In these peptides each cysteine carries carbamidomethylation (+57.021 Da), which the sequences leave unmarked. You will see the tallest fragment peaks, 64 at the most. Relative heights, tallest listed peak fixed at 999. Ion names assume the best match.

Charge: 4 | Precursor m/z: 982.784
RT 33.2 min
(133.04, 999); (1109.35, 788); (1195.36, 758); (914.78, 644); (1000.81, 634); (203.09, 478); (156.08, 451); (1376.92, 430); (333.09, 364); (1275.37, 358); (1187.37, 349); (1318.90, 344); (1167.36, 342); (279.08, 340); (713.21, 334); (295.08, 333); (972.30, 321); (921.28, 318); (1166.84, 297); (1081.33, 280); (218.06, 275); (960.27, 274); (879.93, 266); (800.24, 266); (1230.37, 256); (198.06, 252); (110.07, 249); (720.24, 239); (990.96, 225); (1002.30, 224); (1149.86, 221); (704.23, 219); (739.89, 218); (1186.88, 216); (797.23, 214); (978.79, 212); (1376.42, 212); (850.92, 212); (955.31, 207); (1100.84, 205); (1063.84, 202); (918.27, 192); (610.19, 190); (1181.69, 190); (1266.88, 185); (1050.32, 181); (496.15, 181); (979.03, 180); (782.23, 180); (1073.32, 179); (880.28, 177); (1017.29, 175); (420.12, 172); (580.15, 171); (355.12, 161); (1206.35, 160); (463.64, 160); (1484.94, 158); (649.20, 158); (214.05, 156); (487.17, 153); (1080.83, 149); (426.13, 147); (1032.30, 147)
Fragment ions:
133.04: imm C(cam)
1109.35: y20^2
1195.36: y22^2
914.78: y16^2
1000.81: y18^2
156.08: y1
1376.92: y25^2+i
333.09: internal GCD
1275.37: y23^2
1187.37: y10
1318.90: y24^2
713.21: b7
295.08: b2
972.30: y17^2
921.28: y8
1166.84: y21^2
1081.33: y19^2+i
218.06: internal GC
960.27: b9
800.24: b8
110.07: imm H
720.24: y12^2
704.23: y6
739.89: y20^3
797.23: y22^3
1376.42: y25^2
1100.84: y20-NH3^2
610.19: y16^3
1266.88: y23-NH3^2
1050.32: y9
496.15: b5
782.23: b8-H2O
1017.29: b10
420.12: internal GCDS
1484.94: y27^2
487.17: y4
1080.83: y19^2
1032.30: y9-H2O
Candidates, best first:
1) M(ox)M(ox)SGGGCSCGCDSCGDGCGDGCGDHDHEGCGCGCNH [99%]
Modified residues: oxidation on M1 and oxidation on M2 | Molecular formula: C135H202N52O64S11 | Calculated monoisotopic mass: 3927.1078 Da | Explained intensity: 68% | Backbone bonds with an ion: 23 of 35 | Organism: Bacteroides intestinalis | Order not shown by the fragments: S3-G5, G6-C7, G21-D24, H25-D26, G29-C30, G31-C32, G33-N35

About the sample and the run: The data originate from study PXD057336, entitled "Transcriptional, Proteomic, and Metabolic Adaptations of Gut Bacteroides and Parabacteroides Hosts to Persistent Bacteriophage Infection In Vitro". Enzymatic digestion was performed using trypsin. Run on Orbitrap Exploris 480, fragmented with HCD.